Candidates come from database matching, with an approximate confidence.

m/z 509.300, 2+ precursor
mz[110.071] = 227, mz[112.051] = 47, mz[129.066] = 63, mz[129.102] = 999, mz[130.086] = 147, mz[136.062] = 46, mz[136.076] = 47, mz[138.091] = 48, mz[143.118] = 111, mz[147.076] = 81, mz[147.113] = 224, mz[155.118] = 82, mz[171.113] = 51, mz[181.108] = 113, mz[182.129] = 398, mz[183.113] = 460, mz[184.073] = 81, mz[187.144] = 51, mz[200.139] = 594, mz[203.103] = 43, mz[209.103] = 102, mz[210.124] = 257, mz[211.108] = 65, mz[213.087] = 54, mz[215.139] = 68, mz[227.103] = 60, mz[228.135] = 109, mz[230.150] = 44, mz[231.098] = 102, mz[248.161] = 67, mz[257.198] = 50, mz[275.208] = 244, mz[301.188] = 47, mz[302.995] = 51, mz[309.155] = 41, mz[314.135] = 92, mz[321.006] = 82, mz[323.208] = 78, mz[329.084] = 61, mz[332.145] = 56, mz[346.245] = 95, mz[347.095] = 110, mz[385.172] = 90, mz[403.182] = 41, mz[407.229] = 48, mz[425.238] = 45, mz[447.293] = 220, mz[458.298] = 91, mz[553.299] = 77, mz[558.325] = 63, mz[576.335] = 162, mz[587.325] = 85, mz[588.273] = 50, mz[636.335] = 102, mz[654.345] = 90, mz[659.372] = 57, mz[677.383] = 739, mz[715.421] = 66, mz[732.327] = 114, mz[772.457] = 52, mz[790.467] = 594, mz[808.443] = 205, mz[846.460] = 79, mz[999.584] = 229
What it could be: {"QVITETAKK": "99%"}
Modifications: none | Formula: C44H80N12O15 | Monoisotopic mass: 1016.5866 Da | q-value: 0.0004 | Protein: DnaJ homolog subfamily C member 15 (DNAJC15, Q9Y5T4) | Location: 66-74 | Measured neutral mass: 1016.585 Da
Annotated peaks: 147.113 y1; 275.208 y2; 346.245 y3; 447.293 y4; 576.335 y5; 677.383 y6; 790.467 y7; 228.135 b2; 129.102 y1-H2O; 130.086 y1-NH3; 257.198 y2-H2O; 558.325 y5-H2O; 659.372 y6-H2O; 772.457 y7-H2O; 210.124 b2-H2O; 211.108 b2-NH3; 323.208 b3-H2O; 425.238 b4-NH3; 553.299 b5-H2O; 654.345 b6-H2O; 200.139 a2; 187.144 internal IT-CO; 203.103 internal TE-CO; 213.087 internal TE-H2O; 215.139 internal IT; 231.098 internal TE; 301.188 internal TAK; 314.135 internal TET-H2O; 332.145 internal TET; 403.182 internal TETA

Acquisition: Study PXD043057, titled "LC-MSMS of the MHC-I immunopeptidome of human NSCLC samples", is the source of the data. The sample originates from Homo sapiens. The peptides went into the measurement without being digested by a protease. The instrument in this experiment was orbitrap.